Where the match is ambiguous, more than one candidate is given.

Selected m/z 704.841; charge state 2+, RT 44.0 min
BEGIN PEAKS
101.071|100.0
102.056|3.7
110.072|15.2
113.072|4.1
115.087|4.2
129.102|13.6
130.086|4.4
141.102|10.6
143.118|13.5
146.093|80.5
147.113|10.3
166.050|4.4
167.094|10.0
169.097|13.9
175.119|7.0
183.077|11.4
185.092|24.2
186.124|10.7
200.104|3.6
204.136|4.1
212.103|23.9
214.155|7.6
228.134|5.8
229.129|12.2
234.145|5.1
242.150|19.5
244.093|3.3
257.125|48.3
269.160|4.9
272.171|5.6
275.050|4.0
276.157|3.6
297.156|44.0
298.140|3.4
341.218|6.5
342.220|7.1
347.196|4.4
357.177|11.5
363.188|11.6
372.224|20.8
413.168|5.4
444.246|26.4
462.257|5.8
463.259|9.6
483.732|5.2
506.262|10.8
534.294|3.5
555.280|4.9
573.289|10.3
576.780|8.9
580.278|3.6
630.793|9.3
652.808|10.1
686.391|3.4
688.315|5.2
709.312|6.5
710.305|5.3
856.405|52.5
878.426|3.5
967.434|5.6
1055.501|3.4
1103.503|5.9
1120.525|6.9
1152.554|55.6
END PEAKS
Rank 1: (cam)-AQPAQPADEPAEK
Estimated confidence: likely
Ion assignments:
y1: 147.113
y2: 276.157
y3: 347.196
y4: 444.246
y5: 573.289
y6: 688.315
y8: 856.405
y10: 1055.501
y11: 1152.554
y11++: 576.780
b2: 257.125
y1-H2O: 129.102
y1-NH3: 130.086
y5-H2O: 555.280
y9-NH3: 967.434
y9-H2O++: 483.732
a1: 101.071
a2: 229.129
int(PA-CO): 141.102
int(PA): 169.097
int(AQ): 200.104
int(QPA): 297.156
int(EPA): 298.140
int(PADE): 413.168
imm. E: 102.056

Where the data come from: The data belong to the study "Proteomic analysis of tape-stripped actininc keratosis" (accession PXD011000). Sample source (organism): Homo sapiens. Protease for the digest: trypsin. The peptide ions were fragmented by HCD; the mass spectrometer was Q Exactive.